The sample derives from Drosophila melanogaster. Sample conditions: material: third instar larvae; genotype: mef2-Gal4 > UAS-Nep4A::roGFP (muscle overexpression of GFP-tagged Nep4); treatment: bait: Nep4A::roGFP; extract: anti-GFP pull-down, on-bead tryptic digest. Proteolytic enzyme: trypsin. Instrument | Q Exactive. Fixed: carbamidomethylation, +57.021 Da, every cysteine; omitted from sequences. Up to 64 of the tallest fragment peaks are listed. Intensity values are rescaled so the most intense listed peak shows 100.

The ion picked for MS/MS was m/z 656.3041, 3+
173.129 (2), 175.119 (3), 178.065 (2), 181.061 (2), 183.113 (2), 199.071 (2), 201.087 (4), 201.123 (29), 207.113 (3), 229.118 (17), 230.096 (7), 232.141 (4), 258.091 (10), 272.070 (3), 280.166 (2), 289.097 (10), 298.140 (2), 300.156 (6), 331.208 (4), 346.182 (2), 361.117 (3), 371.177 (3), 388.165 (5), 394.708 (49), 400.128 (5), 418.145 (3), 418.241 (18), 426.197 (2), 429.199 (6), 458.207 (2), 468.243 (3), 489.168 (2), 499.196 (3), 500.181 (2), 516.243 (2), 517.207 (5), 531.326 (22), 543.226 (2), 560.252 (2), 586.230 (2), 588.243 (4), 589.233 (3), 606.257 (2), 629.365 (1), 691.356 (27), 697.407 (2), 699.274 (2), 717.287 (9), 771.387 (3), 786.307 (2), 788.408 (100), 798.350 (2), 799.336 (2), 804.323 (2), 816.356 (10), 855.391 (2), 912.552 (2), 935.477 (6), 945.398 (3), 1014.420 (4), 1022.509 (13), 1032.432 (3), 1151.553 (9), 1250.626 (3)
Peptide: DLAECQVESFPCLSVGR
Reliability: 99%
Modified residues: only the fixed ones
Molecular formula: C82H131N23O29S2
Monoisotopic mass: 1965.8924 Da
Mass error: -1.0 ppm
Matched intensity: 87%
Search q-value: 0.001
From protein: GH13361p (Mur18B, Q9VWK3)
Protein positions: 331-347
Measured neutral mass: 1965.890 Da
Stretches of unproven order: D1-L2
Peak assignments: y1 175.119, int. AE 201.087, a2 201.123, b2 229.118, int. PC-CO 230.096, y2 232.141, int. PC 258.091, int. CQ 289.097, b3 300.156, y3 331.208, y6 2+ 346.182, int. AEC 361.117, int. PCL 371.177, int. CQV 388.165, y7 2+ 394.708, y4 418.241, b4 429.199, int. PCLS 458.207, y8 2+ 468.243, int. ECQV 517.207, y5 531.326, b5 589.233, y6 691.356, b6-H2O 699.274, b6 717.287, y7-NH3 771.387, y7 788.408, b7-H2O 798.350, b7-NH3 799.336, b7 816.356, y8 935.477, b8 945.398, b9-H2O 1014.420, y9 1022.509, b9 1032.432, y10 1151.553, y11 1250.626